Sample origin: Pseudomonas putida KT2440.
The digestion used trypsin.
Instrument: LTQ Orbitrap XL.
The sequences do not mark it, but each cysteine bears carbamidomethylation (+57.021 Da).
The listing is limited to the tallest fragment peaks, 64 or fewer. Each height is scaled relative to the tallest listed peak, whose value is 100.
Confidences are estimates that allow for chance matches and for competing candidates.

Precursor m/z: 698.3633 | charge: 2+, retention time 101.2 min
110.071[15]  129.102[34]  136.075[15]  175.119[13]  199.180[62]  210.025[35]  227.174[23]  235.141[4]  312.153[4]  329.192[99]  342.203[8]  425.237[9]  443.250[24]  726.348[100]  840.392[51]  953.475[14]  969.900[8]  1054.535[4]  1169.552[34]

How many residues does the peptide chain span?
Residue count: 13.

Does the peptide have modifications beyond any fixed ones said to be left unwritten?
No, none to report.

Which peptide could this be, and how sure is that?
LIDTLNPANDPGR
How sure: 0.99

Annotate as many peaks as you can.
ion	m/z
y1	175.12
a2	199.18
b2	227.17
y3	329.19
b3	342.20
b4-H2O	425.24
b4	443.25
y7	726.35
y8	840.39
y9	953.48
y10	1054.54
y11	1169.55

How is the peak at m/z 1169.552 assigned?
For m/z 1169.552, the assignment is y11: the last 11 residues (DTLNPANDPGR), charge 1+.

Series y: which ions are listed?
y1, y3, y7, y8, y9, y10 and y11.

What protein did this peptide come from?
Phospho-2-dehydro-3-deoxyheptonate aldolase (aroH, Q88LR3), residues 302 to 314.